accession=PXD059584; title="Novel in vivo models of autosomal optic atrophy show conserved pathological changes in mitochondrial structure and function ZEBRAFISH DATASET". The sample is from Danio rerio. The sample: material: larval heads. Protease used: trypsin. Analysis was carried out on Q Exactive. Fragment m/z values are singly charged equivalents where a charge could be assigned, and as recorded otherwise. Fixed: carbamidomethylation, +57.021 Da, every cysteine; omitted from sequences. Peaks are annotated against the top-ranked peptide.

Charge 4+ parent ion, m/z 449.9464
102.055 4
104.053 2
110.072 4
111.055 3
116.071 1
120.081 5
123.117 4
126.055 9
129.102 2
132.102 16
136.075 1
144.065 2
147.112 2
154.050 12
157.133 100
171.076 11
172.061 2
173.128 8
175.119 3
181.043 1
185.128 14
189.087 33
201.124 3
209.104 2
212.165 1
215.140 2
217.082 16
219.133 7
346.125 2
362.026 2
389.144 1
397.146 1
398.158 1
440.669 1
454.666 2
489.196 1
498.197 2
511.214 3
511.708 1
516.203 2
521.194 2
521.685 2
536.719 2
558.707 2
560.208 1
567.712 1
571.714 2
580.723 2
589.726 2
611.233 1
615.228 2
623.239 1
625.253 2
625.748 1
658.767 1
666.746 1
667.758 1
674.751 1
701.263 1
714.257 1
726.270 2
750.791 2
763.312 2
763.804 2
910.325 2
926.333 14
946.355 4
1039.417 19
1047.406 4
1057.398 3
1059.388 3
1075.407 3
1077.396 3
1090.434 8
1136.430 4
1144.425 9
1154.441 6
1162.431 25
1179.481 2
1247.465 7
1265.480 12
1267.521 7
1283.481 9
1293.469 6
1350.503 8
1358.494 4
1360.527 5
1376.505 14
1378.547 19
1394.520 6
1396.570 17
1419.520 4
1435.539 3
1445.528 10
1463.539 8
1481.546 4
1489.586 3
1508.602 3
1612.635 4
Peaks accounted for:
132.102 → y1
219.133 → y2
1039.417 → y9
1154.441 → y10
1267.521 → y11
1396.570 → y12
763.312 → y13 2+
1612.635 → y14
185.128 → b2
201.124 → y2-H2O
511.214 → y9-H2O 2+
1136.430 → y10-H2O
625.253 → y11-H2O 2+
625.748 → y11-NH3 2+
1378.547 → y12-H2O
1508.602 → y13-NH3
157.133 → a2
346.125 → internal SEE
102.055 → imm(E)
104.053 → imm(M)
110.072 → imm(H)
Leading candidate: AISEELDHALNDMTSI with a calcium ion in place of two protons (+37.947 Da); the site is not settled
Est. probability: 55%
Also possible: AISEELDHALNDMTSL + a calcium ion in place of two protons (+37.947 Da) (site open) (prob. 35%)